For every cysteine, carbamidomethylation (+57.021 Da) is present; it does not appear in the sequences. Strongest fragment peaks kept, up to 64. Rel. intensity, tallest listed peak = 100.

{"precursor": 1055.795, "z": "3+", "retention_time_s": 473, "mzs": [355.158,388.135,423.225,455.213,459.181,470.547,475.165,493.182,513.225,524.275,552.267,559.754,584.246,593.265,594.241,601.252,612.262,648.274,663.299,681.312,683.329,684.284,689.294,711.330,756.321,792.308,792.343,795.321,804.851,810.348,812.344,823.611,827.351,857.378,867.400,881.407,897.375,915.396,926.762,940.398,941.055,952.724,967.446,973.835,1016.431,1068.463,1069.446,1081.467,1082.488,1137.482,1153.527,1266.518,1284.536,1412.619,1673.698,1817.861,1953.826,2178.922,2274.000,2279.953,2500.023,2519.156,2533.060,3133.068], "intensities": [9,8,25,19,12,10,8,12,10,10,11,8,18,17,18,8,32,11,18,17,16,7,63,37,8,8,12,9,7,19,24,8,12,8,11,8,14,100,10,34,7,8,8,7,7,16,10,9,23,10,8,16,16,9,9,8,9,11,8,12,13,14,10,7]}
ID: EEEAPQQQQSEQQPEQGEAVPEPVEEES
Certainty: 0.90
Mods: none
Molecular formula: C129H197N35O58
Monoisotopic mass: 3164.3542 Da
Intensity explained: 46%
Protein: Coatomer subunit beta' (SEC27, P41811)
Residues: 862-889
Taxon: Saccharomyces cerevisiae
Observed mass: 3164.363 Da
Peak identities:
388.135  b(3)
423.225  VPEP internal
455.213  EPVE internal
475.165  y(4)-H2O
493.182  y(4)
552.267  PEPVE internal
612.262  PEQGEA internal
681.312  PEPVEE internal
684.284  b(6)
689.294  y(6)
795.321  b(7)-NH3
812.344  b(7)
897.375  y(8)-H2O
915.396  y(8)
940.398  b(8)
1068.463  b(9)
1137.482  b(10)-H2O
1266.518  b(11)-H2O
1284.536  b(11)

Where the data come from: The sample under study is from Saccharomyces cerevisiae. Sample conditions: genotype: pho85 deletion; method: TiO2 phospho enrichment, timsTOF Flex ddaPASEF. The proteins had been digested by trypsin.